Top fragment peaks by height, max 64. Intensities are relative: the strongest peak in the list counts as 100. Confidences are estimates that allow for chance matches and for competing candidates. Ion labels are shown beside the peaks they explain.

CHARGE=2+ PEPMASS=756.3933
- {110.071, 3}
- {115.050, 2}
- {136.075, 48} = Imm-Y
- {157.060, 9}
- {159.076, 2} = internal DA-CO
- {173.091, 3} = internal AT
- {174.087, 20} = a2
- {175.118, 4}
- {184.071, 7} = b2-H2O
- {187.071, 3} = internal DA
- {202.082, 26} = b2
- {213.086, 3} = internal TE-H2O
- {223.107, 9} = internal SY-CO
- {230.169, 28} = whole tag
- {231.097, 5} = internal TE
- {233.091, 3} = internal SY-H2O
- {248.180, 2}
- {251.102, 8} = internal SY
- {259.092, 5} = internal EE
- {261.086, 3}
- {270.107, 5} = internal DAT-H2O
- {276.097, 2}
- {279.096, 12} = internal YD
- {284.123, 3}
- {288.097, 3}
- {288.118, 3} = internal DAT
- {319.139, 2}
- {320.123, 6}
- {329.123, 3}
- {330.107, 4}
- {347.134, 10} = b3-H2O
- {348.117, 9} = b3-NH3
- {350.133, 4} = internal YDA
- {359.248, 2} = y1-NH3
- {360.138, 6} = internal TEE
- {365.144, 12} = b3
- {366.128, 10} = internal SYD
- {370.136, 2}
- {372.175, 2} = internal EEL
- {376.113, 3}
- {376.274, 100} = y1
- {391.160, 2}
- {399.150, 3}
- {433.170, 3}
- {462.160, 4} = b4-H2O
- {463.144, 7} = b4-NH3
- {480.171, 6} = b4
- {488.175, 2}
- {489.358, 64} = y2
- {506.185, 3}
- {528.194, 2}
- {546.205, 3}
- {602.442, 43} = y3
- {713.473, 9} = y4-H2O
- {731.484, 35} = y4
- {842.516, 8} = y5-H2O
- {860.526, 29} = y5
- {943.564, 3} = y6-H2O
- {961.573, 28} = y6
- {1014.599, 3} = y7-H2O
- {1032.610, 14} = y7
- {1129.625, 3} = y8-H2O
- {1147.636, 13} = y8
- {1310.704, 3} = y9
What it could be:
* NSYDATEELIK(+229.16)	confident
Modified residues: a TMT 6/10/11-plex tag on K11
Intensity explained: 90%
Protein: Uncharacterized protein (CHLRE_01g025400v5, A0A2K3E6E5)
Organism: Chlamydomonas reinhardtii
Observed mass: 1510.772 Da
Order taken from the database: N1-S2

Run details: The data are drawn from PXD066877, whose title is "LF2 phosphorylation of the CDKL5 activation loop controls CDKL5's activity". This one is from Chlamydomonas reinhardtii. Digestion of the proteins employed trypsin. Fragmentation was carried out by HCD.